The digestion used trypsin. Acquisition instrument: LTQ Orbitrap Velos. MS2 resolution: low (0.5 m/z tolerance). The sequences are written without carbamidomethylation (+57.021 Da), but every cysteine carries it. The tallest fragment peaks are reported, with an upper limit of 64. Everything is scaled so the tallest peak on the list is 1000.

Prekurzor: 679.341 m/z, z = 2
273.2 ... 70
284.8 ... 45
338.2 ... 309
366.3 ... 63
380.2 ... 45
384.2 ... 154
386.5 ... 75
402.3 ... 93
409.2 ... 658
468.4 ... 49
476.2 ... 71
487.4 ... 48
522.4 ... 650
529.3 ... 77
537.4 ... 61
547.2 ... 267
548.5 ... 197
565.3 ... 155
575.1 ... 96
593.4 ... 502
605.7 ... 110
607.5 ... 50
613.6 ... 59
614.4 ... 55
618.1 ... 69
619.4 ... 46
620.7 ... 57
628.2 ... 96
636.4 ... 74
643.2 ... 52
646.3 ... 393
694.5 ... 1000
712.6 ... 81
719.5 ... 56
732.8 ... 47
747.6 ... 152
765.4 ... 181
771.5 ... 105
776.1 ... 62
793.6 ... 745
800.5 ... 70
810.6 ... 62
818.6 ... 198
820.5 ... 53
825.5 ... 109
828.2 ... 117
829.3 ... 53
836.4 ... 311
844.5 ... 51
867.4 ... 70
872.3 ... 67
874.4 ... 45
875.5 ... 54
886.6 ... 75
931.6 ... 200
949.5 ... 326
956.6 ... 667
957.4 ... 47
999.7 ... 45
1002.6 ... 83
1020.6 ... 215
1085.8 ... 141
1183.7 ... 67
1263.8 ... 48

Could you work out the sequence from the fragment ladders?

For the precursor at m/z 679.341 in charge state 2+, the neutral mass is 1356.667 Da.

We read the y series from the C-terminus, starting from water plus a proton (19.018):
y2 338.2: +319.2 = a gap (could be R + Y, in either order)
y3 409.2: +71.0 = A
y4 522.4: +113.2 = L/I
y5 593.4: +71.0 = A
y6 694.5: +101.1 = T
y7 793.6: +99.1 = V
y8 956.6: +163.0 = Y
y9 1085.8: +129.2 = E
Gap from the last y ion to MH+: 271.9 = an unread stretch

In the b series, reading runs from the N-terminus and begins at a proton (1.007):
b 273.2: +272.2 = an unread stretch
b 402.3: +129.1 = E
b 565.3: +163.0 = Y
b 765.4: +200.1 = a gap (could be A + E, or L/I + S, or T + V, in either order)
b 836.4: +71.0 = A
b 949.5: +113.1 = L/I
b 1020.6: +71.1 = A
b 1183.7: +163.1 = Y
From the final b ion to the full peptide (MH+, water subtracted): 156.0 = R

Partial sequence: <272.2>EYVTALAYR. Each L may be isoleucine.

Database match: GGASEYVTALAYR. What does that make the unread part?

272.2 = GGAS (calculated 272.112)
Whole peptide: calculated 1356.667 Da, measured 1356.667.

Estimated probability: 0.99
Peak assignments: y2 (338.2), y3 (409.2), y4 (522.4), y5 (593.4), y6 (694.5), y7 (793.6), y8 (956.6), y9 (1085.8), b4 (273.2), b5 (402.3), b6 (565.3), b8 (765.4), b9 (836.4), b10 (949.5), b11 (1020.6), b12 (1183.7), b5-H2O (384.2), b6-H2O (547.2), b7-H2O (646.3), b9-H2O (818.6), b10-H2O (931.6), b11-H2O (1002.6), a6 (537.4), a7 (636.4)